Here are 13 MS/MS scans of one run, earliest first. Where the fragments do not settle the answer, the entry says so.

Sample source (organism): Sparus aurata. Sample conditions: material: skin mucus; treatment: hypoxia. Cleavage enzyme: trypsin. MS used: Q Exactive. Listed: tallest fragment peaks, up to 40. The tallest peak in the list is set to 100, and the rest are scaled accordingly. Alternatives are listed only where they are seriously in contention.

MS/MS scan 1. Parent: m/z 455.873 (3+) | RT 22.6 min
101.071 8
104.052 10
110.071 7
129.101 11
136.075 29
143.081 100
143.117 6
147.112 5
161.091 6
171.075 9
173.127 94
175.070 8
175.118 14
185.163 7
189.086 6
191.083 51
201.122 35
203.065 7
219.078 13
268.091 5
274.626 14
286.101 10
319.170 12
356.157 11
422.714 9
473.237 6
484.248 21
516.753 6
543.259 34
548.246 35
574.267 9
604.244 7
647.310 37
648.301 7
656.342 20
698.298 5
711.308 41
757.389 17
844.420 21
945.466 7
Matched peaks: 104.05 immonium M | 110.07 immonium H | 175.12 y1 | 191.08 a2 | 219.08 b2 | 319.17 y3 | 422.71 y8(2+) | 473.24 y9(2+) | 516.75 y10(2+) | 543.26 y5 | 574.27 y11(2+) | 656.34 y6 | 757.39 y7 | 844.42 y8 | 945.47 y9
Sequence: SMDSTSTLSHGSR [99%]
Formula: C52H88N18O23S; Bonds covered: 9 of 12; Observed mass: 1364.597 Da

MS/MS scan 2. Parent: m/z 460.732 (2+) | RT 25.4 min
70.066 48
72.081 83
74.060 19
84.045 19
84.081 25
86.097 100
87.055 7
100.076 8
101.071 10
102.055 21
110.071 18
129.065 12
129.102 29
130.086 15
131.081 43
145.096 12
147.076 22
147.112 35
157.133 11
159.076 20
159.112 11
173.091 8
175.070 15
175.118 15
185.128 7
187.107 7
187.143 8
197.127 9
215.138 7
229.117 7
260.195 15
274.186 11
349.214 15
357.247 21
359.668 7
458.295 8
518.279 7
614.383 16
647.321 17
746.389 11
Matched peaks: 72.08 immonium V | 84.05 immonium E-18 | 84.08 immonium K-17 | 86.10 immonium L/I | 102.06 immonium E | 129.10 y1-18 | 130.09 y1-17 | 147.08 a2 | 147.11 y1 | 159.11 int(SV-28) | 175.07 b2 | 187.11 int(SV) | 229.12 int(VE) | 260.20 y2 | 518.28 y4 | 647.32 y5 | 746.39 y6
Sequence: SSVEEEIK [99%]
Formula: C38H65N9O17; Bonds covered: 5 of 7; Observed mass: 919.449 Da

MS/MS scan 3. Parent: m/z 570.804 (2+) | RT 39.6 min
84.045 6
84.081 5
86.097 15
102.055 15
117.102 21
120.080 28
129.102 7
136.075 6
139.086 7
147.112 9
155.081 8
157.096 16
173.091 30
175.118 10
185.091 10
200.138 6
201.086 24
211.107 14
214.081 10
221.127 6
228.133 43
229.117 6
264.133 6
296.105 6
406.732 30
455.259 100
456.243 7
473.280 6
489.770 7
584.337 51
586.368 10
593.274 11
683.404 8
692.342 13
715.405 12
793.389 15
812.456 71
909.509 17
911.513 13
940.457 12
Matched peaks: 84.05 immonium E-18 | 86.10 immonium L/I | 102.06 immonium E | 157.10 int(SP-28) | 175.12 y1 | 185.09 int(SP) | 214.08 b3-18 | 406.73 y7(2+) | 455.26 y8(2+) | 473.28 y4 | 489.77 y9-18(2+) | 586.37 y5 | 715.41 y6 | 812.46 y7 | 909.51 y8
Sequence: GSSPPELQAVR [99%]
Formula: C48H81N15O17; Bonds covered: 6 of 10; Observed mass: 1139.593 Da
Likely also present: VQVEVPPTAAK, charge 2, m/z 569.83; its peaks: 147.11 y1 | 228.13 b2 | 456.24 b4 | 584.34 y6 | 683.40 y7 | 911.51 y9

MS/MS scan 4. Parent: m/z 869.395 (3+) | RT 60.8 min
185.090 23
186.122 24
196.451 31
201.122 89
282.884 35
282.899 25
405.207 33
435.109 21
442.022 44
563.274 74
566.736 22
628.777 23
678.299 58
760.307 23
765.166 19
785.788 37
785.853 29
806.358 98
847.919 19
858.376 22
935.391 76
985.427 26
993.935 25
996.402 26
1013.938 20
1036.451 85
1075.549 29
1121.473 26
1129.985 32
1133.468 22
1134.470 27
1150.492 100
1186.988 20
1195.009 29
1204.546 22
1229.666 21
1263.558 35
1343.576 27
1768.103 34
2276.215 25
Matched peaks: 185.09 int(SP) | 201.12 b2 | 405.21 b4 | 563.27 y5 | 566.74 y10-18(2+) | 678.30 y6 | 785.85 b15(2+) | 806.36 y7 | 935.39 y8 | 985.43 y18-17(2+) | 993.94 y18(2+) | 1013.94 b19-17(2+) | 1036.45 y9 | 1121.47 y21-17(2+) | 1129.99 y21(2+) | 1133.47 y10-17 | 1134.47 y10-17 13C | 1150.49 y10 | 1195.01 y22-17(2+) | 1263.56 y11 | 1343.58 b13
Sequence: SLFGQSPHSSNSNLNTEQDSATER [90%]
Formula: C105H164N34O44; Bonds covered: 11 of 23; Observed mass: 2605.163 Da

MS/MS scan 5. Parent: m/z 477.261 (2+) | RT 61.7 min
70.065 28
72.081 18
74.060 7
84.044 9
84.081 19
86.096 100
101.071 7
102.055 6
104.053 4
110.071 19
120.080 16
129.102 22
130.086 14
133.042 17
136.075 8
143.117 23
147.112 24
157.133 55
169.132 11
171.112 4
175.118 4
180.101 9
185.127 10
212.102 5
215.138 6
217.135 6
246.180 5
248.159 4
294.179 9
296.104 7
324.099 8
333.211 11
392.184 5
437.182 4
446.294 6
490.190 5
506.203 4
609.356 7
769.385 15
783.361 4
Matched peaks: 72.08 immonium V | 84.08 immonium K-17 | 86.10 immonium L/I | 129.10 y1-18 | 130.09 y1-17 | 133.04 immonium C(cam) | 136.08 immonium Y | 147.11 y1 | 157.13 a2 | 185.13 b2 | 215.14 y4-17(2+) | 246.18 y2 | 296.10 int(C[+57.0215]Y-28) | 324.10 int(C[+57.0215]Y) | 333.21 y3 | 437.18 int(LC[+57.0215]Y) | 446.29 y4 | 609.36 y5 | 769.39 y6
Sequence: ALC[+57.0215]YLSVK [99%]
Formula: C43H72N10O12S; Bonds covered: 6 of 7; Observed mass: 952.507 Da

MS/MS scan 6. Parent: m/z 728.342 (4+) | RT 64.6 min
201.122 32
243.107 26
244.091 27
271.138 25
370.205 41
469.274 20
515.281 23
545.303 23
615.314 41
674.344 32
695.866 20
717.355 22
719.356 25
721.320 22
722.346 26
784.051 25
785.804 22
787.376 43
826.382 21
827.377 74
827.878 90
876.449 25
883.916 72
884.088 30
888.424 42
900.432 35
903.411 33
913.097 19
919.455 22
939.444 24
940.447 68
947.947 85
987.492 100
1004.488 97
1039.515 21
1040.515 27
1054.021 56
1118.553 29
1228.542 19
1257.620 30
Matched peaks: 244.09 b3-18 | 469.27 int(QVLQ) | 545.30 y4 | 674.34 y5 | 827.38 y14(2+) | 827.88 y14(2+) 13C | 883.92 y15(2+) | 903.41 y7 | 939.44 y16-17(2+) | 947.95 y16(2+) | 1054.02 y18(2+)
Sequence: SSSDGQNQVLQIGRPHSTDNDEELQR [90%]
Formula: C116H188N40O48; Bonds covered: 7 of 25; Observed mass: 2909.339 Da

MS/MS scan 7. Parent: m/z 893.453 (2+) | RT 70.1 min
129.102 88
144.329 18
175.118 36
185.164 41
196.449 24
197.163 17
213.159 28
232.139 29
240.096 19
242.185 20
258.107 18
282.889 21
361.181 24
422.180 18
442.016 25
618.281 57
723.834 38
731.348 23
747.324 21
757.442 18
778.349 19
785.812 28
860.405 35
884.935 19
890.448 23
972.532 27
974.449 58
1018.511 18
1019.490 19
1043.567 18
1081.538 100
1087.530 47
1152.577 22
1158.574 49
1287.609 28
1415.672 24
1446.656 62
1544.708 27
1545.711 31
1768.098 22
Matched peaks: 175.12 y1 | 232.14 y2 | 240.10 int(EGA-18) | 242.19 b2 | 258.11 int(EGA) | 361.18 y3 | 618.28 y6 | 747.32 y7 | 860.41 y8 | 884.94 precursor-17(2+) | 974.45 y9 | 1087.53 y10 | 1158.57 y11 | 1287.61 y12 | 1415.67 y13 | 1544.71 y14 | 1545.71 y14 13C
Sequence: KLEQEALNLEGAEEGR [99%]
Formula: C74H124N22O29; Bonds covered: 12 of 15; Observed mass: 1784.891 Da

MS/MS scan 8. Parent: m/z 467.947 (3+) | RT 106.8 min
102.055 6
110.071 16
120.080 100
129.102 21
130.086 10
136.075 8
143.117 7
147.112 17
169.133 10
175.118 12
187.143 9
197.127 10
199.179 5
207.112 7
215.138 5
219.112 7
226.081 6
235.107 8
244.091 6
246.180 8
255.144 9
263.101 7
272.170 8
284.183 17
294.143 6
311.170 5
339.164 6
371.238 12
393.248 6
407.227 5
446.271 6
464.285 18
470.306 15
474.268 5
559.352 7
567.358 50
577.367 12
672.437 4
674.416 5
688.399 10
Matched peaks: 120.08 immonium F | 175.12 y1 | 187.14 a2 | 197.13 b2-18 | 215.14 b2 | 255.14 y2-17 | 272.17 y2 | 284.18 y5(2+) | 371.24 y3 | 393.25 int(PVVP) | 470.31 y4 | 474.27 int(KPTF) | 567.36 y5 | 688.40 b6
Sequence: TLKPTFFPVVPR [99%]
Formula: C69H108N16O15; Bonds covered: 7 of 11; Observed mass: 1400.819 Da

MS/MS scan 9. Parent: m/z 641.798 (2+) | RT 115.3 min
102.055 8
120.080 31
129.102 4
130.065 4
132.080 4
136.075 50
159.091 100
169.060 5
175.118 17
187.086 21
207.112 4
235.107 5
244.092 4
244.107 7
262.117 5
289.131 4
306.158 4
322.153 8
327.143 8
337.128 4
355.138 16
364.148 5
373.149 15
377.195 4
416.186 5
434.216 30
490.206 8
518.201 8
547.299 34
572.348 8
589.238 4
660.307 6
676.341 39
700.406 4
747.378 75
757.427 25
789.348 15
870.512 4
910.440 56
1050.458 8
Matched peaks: 102.06 a1 | 136.08 immonium Y | 159.09 immonium W | 169.06 b2-18 | 175.12 y1 | 207.11 int(YA-28) | 235.11 int(YA) | 244.11 int(GW) | 289.13 y2-17 | 306.16 y2 | 355.14 b3-18 | 364.15 int(YAE) | 373.15 b3 | 377.20 y3 | 434.22 y4 | 518.20 b4-18 | 547.30 y5 | 589.24 b5-18 | 676.34 y6 | 747.38 y7 | 910.44 y8
Sequence: EGWYAELGAMR [99%]
Formula: C57H83N15O17S; Bonds covered: 8 of 10; Observed mass: 1281.581 Da
Likely also present: DRGSPFEFNIGQGQVIR, charge 3, m/z 640.67; its peaks: 416.19 b4 | 572.35 y5 | 660.31 b6 | 700.41 y6 | 757.43 y7 | 789.35 b7 | 870.51 y8 | 1050.46 b9

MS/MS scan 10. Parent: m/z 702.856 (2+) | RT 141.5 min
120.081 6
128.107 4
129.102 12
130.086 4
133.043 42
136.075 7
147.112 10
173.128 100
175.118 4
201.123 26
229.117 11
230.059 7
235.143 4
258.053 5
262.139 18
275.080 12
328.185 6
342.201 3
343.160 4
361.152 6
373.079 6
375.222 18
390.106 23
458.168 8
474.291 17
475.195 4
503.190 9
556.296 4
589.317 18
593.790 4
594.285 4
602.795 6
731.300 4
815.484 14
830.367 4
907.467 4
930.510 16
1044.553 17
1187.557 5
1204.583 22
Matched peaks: 129.10 y1-18 | 130.09 y1-17 | 133.04 immonium C(cam) | 147.11 y1 | 173.13 a2 | 201.12 b2 | 229.12 int(DI) | 262.14 y2 | 275.08 int(C[+57.0215]N) | 328.19 int(LDV) | 342.20 int(DIL) | 343.16 int(NDI) | 361.15 b3 | 375.22 y3 | 390.11 int(C[+57.0215]ND) | 458.17 b4-17 | 474.29 y4 | 475.20 b4 | 503.19 int(IC[+57.0215]ND) | 589.32 y5 | 593.79 y10-18(2+) | 594.29 y10-17(2+) | 602.80 y10(2+) | 815.48 y7 | 930.51 y8 | 1044.55 y9 | 1187.56 y10-17 | 1204.58 y10
Sequence: SIC[+57.0215]NDILDVLDK [99%]
Formula: C59H101N15O22S; Bonds covered: 9 of 11; Observed mass: 1403.697 Da

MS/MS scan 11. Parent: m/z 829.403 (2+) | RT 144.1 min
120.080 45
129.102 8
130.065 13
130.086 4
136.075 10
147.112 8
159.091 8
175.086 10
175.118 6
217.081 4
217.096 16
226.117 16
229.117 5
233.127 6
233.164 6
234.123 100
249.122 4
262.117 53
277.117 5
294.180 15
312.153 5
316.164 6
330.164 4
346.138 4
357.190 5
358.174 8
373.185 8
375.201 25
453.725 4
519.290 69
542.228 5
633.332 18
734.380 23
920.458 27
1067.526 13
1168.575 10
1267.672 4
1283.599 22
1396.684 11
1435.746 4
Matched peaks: 120.08 immonium F | 129.10 y1-18 | 130.09 y1-17 | 147.11 y1 | 159.09 immonium W | 217.08 int(DT) | 226.12 int(PQ) | 229.12 int(ID) | 234.12 a2 | 249.12 int(TF) | 262.12 b2 | 294.18 y2 | 312.15 int(IDT-18) | 330.16 int(IDT) | 357.19 b3-18 | 358.17 b3-17 | 373.19 int(PQF) | 375.20 b3 | 519.29 y4 | 633.33 y5 | 734.38 y6 | 920.46 y7 | 1067.53 y8 | 1168.58 y9 | 1283.60 y10 | 1396.68 y11
Sequence: NFIDTFWTNPQFK [99%]
Formula: C80H108N18O21; Bonds covered: 10 of 12; Observed mass: 1656.791 Da

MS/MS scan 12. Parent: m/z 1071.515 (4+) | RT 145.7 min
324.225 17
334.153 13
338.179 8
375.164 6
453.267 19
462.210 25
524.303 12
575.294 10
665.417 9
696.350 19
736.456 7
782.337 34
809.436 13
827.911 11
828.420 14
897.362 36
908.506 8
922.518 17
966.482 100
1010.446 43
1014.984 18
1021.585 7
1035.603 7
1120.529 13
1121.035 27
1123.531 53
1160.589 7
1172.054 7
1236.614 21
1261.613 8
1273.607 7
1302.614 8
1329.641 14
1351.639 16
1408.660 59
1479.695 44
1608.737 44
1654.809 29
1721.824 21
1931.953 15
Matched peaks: 334.15 b2 | 375.16 int(PNY) | 462.21 b3 | 575.29 b4 | 827.91 y15(2+) | 1014.98 y18(2+) | 1120.53 y20(2+) | 1121.04 y20(2+) 13C | 1329.64 y12 | 1654.81 y15 | 1721.82 b16-17
Sequence: FWQLPGVFSTQVGYAGGFTPNPNYPEVC[+57.0215]TGLTGHTEVVR [60%]
Observed mass: 4282.031 Da

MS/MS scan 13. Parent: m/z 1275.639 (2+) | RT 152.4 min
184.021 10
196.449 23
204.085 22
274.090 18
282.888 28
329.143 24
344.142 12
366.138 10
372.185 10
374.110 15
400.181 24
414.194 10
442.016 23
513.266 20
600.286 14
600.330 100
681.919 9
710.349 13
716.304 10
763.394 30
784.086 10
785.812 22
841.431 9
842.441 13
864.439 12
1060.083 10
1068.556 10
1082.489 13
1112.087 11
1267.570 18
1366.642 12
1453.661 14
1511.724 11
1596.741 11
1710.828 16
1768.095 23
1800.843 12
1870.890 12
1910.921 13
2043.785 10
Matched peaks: 329.14 b3 | 372.19 y3-18 | 400.18 b4 | 513.27 b5 | 600.29 b6 | 600.33 y5 | 710.35 b7-18 | 763.39 y6 | 841.43 b8 | 864.44 y7 | 1596.74 y14
Sequence: DVNALSQILTDTC[+57.0215]AALTYPLENK [90%]
Formula: C110H180N28O39S; Bonds covered: 9 of 22; Observed mass: 2549.263 Da
Likely also present: SPNSLHYMSPDGLNQYLSALWSVGQVVQDYDTDK, charge 3, m/z 1276.60; its peaks: 1082.49 y9 | 1267.57 y11 | 1366.64 y12 | 1453.66 y13